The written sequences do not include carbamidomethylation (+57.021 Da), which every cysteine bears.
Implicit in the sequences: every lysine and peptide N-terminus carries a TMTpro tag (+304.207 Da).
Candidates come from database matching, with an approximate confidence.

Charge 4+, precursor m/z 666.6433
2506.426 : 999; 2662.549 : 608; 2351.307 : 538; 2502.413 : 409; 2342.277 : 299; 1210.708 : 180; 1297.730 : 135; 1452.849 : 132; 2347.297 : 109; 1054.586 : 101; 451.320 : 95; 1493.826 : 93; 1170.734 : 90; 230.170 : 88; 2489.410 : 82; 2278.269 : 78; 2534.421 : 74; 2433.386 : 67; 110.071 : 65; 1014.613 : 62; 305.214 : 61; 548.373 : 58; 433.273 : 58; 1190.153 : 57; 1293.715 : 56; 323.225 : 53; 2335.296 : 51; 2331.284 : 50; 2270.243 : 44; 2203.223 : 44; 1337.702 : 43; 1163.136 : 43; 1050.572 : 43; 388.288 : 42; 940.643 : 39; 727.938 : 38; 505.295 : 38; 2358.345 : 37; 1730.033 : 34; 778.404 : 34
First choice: AESWKPADTEGKK
Reliability: highly likely
Mods: only the fixed ones
Elemental formula: C95[13C]28H199N21[15N]8O34
Calculated monoisotopic mass: 2662.5436 Da
Intensity explained: 12%
Backbone bonds with an ion: 6 of 12
Precursor neutral mass: 2662.544 Da
Order not fixed by the main ion series: A1-E2, S3-W4, P6-D8, T9-E10, G11-K12
Interpreted peaks: {"305.21": "tag ion", "451.32": "y_1", "505.30": "b_2", "778.40": "b_4", "940.64": "y_3", "1170.73": "y_5", "1210.71": "b_5", "1493.83": "b_8"}

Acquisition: The biological source of the sample is Rattus norvegicus. Sample conditions: material: hippocampus; time: young adult (8 weeks old at start); tmt mix: ethanol gavage and water gavage rats; fraction: 9. Proteins were subjected to digestion with trypsin. The spectra were recorded on Q Exactive HF.